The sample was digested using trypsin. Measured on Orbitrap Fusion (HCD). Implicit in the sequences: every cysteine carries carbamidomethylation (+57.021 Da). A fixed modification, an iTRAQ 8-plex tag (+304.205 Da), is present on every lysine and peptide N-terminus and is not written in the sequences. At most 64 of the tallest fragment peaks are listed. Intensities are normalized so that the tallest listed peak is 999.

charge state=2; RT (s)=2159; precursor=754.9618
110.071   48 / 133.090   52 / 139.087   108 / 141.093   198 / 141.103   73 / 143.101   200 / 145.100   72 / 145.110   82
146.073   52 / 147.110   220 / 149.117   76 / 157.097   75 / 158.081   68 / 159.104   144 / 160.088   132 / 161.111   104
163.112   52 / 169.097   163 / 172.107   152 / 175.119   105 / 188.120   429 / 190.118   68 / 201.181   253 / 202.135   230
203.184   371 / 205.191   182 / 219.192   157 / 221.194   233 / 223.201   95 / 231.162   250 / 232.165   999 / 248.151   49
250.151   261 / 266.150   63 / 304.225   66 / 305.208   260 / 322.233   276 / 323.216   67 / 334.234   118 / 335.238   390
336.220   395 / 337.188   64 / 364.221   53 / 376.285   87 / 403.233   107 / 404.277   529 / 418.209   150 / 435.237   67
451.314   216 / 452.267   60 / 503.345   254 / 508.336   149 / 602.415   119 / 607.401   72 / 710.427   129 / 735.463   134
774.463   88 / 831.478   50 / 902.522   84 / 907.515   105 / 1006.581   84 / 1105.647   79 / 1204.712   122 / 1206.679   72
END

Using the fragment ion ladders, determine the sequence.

The precursor ion (m/z 754.9618, charge 2+) has a neutral mass of 1507.909 Da.

y series (read from the C-terminus; start 19.018, water plus a proton):
y1 451.314: +432.296 = K(+304.21)
y2 508.336: +57.022 = G
y3 607.401: +99.065 = V
y ion 735.463: +128.062 = possibly Q, or A + G (order not shown)
y ion 907.515: +172.052 = possibly D + G (order not shown)
y ion 1006.581: +99.066 = V
y ion 1105.647: +99.066 = V
Step from the final y ion to the whole peptide (MH+): 403.27 = V with the terminal +304.21

From the N-terminus, the b series, with one proton (1.007) as its origin:
b1 404.277: +403.270 = V with the terminal +304.21
b2 503.345: +99.068 = V
b3 602.415: +99.070 = V
b5 774.463: +172.048 = possibly D + G (order not shown)
b6 831.478: +57.015 = G
b7 902.522: +71.044 = A
From the last b ion to the whole peptide (MH+, less water): 588.38 = possibly K(+304.21) + R (order not shown)

Reading, N- to C-terminus: VVV<172.048>GAVGK (unresolved stretches are given as masses).

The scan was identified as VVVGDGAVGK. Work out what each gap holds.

172.048 Da is GD, whose residues add up to 172.048.
Calculated mass 1507.918 Da; observed 1507.909 Da.

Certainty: near certain
Fragment annotation:
- a1, 376.285
- b1, 404.277
- y1, 451.314
- b2, 503.345
- y2, 508.336
- b3, 602.415
- y3, 607.401
- y5, 735.463
- b5, 774.463
- b6, 831.478
- b7, 902.522
- y7, 907.515
- y8, 1006.581
- y9, 1105.647